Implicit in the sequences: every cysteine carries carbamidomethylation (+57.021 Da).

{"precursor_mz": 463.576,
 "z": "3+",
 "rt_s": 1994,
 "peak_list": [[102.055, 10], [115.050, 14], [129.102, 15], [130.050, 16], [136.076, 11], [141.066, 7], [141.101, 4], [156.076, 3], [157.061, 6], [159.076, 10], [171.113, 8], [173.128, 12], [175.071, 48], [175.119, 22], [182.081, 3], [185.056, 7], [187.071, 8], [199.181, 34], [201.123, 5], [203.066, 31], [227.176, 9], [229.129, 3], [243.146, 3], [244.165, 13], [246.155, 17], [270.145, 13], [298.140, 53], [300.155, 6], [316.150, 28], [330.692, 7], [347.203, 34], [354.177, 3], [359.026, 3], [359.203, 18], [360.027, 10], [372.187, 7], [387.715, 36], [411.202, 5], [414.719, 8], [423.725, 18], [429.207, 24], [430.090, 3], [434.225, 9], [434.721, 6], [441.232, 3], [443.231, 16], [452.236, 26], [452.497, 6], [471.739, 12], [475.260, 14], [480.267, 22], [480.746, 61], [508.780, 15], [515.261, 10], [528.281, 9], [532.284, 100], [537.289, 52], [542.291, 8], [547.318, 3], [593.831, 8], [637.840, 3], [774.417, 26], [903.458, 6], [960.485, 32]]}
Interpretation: DSLLGEK[+114.0429]GQTAR
ID confidence: almost certain
Monoisotopic mass: 1387.7056 Da; From protein: DNA replication licensing factor MCM7 (Mcm7, Q61881); Species: Mus musculus; Order taken from the database: D1-S2
Assignments:
* 102.055 = E immonium
* 159.076 = internal GE-CO
* 171.113 = internal LG
* 173.128 = internal SL-CO
* 175.071 = a2
* 175.119 = y1
* 185.056 = b2-H2O
* 187.071 = internal GE
* 199.181 = internal LL-CO
* 201.123 = internal SL
* 203.066 = b2
* 227.176 = internal LL
* 229.129 = y2-NH3
* 246.155 = y2
* 298.140 = b3-H2O
* 300.155 = internal LGE
* 316.150 = b3
* 347.203 = y3
* 354.177 = internal EK[+114.0429]-H2O
* 372.187 = internal EK[+114.0429]
* 387.715 = y6(2+)
* 429.207 = internal GEK[+114.0429]
* 443.231 = y7-H2O(2+)
* 452.236 = y7(2+)
* 471.739 = y8-H2O(2+)
* 475.260 = y4
* 480.746 = y8(2+)
* 515.261 = y5-NH3
* 528.281 = y9-H2O(2+)
* 532.284 = y5
* 537.289 = y9(2+)
* 542.291 = internal LGEK[+114.0429]
* 593.831 = y10(2+)
* 774.417 = y6
* 903.458 = y7
* 960.485 = y8

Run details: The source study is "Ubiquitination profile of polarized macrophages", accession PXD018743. Sample source (organism): Mus musculus. Recorded for this sample: material: macrophages; treatment: vehicle (PBS); extract: K-ε-GG ubiquitin remnant peptide enrichment. Protein digestion was performed with trypsin. Fragmentation by HCD; spectra measured on Q Exactive.